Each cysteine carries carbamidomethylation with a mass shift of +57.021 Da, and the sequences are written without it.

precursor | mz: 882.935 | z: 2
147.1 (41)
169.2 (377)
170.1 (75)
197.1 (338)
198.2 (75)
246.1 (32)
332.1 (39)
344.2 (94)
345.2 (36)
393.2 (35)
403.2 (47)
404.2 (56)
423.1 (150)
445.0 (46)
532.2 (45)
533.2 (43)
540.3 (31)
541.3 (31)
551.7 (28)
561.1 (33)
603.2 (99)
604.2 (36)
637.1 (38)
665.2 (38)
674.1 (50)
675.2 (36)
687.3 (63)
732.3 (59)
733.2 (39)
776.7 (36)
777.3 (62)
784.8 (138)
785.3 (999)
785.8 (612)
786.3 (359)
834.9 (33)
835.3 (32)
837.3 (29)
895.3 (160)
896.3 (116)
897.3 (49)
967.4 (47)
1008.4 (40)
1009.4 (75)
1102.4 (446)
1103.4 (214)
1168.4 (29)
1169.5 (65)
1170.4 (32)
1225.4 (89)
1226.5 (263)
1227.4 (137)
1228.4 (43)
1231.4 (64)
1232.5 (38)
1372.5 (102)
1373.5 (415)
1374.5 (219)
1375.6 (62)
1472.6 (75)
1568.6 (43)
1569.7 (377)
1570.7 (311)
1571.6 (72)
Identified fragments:
m/z 147.1: y1
m/z 169.2: a2
m/z 197.1: b2
m/z 393.2: b4
m/z 404.2: y3
m/z 532.2: y4
m/z 540.3: b5
m/z 603.2: y5
m/z 604.2: y5 isotope
m/z 732.3: y6
m/z 785.3: y13++
m/z 895.3: y7
m/z 896.3: y7 isotope
m/z 1008.4: y8
m/z 1168.4: y9
m/z 1225.4: y10
m/z 1372.5: y11
m/z 1472.6: b13-NH3
m/z 1568.6: y13
Shortlist: {"PVPVFGCIYEAQQEK": "secure"}
PTMs: only the fixed ones
Bonds covered: 11 of 14
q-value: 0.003
Order taken from the database: P1-V2, P3-V4, Q13-E14

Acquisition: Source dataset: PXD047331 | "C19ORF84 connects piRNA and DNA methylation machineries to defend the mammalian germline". Source species: Mus musculus. Digest: trypsin. The peptide ions were fragmented by HCD; the mass spectrometer was Orbitrap Fusion Lumos. Fragment m/z values are accurate only to about 0.5.